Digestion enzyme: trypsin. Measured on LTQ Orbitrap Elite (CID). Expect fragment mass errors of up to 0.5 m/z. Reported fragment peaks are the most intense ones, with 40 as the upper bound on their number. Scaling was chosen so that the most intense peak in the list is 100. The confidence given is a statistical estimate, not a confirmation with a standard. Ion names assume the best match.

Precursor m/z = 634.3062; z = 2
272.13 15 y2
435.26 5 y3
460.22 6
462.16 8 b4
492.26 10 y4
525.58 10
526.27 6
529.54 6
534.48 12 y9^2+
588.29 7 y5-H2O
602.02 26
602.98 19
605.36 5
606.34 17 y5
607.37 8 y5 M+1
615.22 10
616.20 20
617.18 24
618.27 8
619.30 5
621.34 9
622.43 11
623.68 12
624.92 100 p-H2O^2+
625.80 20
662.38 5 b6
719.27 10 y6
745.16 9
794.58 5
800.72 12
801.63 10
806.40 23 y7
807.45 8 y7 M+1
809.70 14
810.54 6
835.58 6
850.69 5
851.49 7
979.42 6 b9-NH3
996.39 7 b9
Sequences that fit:
* AENFSLNGYPR (confident)
Modified residues: none
Elemental formula: C56H82N16O18
Calculated monoisotopic mass: 1266.5993 Da
Error: -1.1 ppm
Intensity explained: 47%